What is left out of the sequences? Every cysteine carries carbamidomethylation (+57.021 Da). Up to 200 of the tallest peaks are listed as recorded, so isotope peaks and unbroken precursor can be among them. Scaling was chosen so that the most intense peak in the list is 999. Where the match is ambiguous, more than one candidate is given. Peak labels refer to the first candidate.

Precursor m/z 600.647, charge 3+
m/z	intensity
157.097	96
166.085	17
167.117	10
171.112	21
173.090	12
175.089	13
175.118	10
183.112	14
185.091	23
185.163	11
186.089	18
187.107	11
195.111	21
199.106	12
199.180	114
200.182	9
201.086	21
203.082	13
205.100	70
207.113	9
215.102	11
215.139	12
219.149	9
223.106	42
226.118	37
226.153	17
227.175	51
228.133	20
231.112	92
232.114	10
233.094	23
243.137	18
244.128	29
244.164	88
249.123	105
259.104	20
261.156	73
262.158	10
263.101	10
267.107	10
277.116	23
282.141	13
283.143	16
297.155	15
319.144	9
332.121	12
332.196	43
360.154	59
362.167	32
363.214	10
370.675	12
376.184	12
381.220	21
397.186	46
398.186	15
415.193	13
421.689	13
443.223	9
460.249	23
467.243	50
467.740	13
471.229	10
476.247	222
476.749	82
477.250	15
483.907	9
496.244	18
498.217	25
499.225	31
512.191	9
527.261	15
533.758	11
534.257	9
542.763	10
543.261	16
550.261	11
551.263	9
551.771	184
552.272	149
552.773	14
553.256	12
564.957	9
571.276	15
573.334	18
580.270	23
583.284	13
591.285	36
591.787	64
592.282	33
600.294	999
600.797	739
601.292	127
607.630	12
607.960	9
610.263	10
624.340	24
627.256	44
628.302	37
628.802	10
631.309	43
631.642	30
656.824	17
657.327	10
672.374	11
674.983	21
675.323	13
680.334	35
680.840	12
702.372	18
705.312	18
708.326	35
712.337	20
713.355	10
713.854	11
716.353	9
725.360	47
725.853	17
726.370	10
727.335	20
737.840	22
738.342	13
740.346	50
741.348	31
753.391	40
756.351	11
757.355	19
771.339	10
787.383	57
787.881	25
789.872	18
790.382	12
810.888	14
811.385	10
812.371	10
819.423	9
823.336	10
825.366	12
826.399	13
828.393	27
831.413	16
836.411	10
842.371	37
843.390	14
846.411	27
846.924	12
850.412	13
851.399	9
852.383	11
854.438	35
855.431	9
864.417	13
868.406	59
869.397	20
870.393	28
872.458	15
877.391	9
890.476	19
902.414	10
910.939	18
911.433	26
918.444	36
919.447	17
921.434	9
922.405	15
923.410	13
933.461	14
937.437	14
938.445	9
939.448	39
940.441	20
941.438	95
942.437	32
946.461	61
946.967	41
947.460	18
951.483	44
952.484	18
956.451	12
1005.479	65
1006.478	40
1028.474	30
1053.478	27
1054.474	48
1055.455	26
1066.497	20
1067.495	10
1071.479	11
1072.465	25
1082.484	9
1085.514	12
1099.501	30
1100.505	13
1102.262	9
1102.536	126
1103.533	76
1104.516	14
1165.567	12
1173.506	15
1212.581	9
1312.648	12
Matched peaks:
| m/z | ion |
|---|---|
| 199.18 | a2 |
| 200.18 | a2 isotope |
| 227.18 | b2 |
| 244.13 | y2-17 |
| 261.16 | y2 |
| 262.16 | y2 isotope |
| 421.69 | y7(2+) |
| 471.23 | y8(2+) |
| 550.26 | y10(2+) |
| 680.33 | y12(2+) |
| 680.84 | y12(2+) isotope |
| 705.31 | y6 |
| 737.84 | y13(2+) |
| 738.34 | y13(2+) isotope |
| 787.38 | y14(2+) |
| 787.88 | y14(2+) isotope |
| 842.37 | y7 |
| 941.44 | y8 |
| 942.44 | y8 isotope |
| 1028.47 | y9 |
| 1082.48 | y10-17 |
| 1099.50 | y10 |
| 1100.51 | y10 isotope |
| 1212.58 | y11 |
Peptide candidates: {"LIVDFLASVHNTDNNK": 0.98}
Modifications: none
Residues the ladder does not order: N11-N14, N15-K16
Probable second peptide in the scan: EFTMAEIEHFVDPTEKDHPK/4 at m/z 600.78, with y2 244.16, b2 277.12, y3 381.22, y5 624.34, y7 854.44, y8 951.48, y11 1312.65

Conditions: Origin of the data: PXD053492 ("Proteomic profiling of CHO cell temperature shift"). Sampled organism(s): Cricetulus griseus. Experimental condition: strain: CHO-K1 (monoclonal antibody producing); material: cells; medium: SFM-II; treatment: 37 °C (no shift). Protein cleavage by trypsin. These are HCD spectra acquired on Orbitrap Eclipse.